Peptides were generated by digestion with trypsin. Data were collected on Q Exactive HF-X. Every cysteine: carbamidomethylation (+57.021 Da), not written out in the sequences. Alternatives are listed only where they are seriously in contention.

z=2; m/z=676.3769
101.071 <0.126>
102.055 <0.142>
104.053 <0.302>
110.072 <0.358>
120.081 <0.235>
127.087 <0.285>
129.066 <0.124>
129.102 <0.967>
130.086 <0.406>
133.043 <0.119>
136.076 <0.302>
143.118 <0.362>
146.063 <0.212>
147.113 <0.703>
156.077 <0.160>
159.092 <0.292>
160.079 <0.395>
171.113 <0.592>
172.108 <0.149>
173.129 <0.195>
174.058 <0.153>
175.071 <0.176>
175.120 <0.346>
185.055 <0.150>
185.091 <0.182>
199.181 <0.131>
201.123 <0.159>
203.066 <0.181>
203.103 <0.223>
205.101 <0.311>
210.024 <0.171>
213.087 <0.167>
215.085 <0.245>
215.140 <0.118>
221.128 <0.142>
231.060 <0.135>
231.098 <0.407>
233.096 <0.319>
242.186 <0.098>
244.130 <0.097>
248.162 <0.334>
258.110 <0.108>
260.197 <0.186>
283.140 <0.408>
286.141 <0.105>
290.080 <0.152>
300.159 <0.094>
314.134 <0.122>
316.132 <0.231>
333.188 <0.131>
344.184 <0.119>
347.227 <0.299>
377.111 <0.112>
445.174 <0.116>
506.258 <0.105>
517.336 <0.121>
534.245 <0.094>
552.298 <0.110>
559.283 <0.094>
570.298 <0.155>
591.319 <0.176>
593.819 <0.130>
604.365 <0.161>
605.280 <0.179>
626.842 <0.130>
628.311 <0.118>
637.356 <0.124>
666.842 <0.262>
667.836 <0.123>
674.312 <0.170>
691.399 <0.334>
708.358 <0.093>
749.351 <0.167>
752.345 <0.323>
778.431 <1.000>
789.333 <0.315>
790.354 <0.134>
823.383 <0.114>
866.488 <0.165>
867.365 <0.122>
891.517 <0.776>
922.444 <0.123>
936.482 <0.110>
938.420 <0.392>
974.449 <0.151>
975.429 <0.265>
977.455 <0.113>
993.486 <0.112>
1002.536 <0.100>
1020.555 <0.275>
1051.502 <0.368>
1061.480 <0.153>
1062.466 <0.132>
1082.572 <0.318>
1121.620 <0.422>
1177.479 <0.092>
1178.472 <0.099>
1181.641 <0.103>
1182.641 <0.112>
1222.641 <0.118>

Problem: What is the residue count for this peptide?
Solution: It contains 12 residues.

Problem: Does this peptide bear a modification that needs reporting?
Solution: Negative.

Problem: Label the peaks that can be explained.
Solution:
ion	m/z
y1 +K	147.113
y2 +L	260.197
y5 +YDV	637.356
y9	1082.572
y10 +V	1181.641
y10++	591.319
y11++ +A	626.842
b2 +VA	171.113
b9	993.486
y1-H2O	129.102
y1-NH3	130.086
a2	143.118
a3	242.186
imm Y	136.076
y10 13C	1182.641

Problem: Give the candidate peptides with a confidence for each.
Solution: VAVDTTKYDVLK
Assignment confidence: 99%

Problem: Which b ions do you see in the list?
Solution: b2 and b9.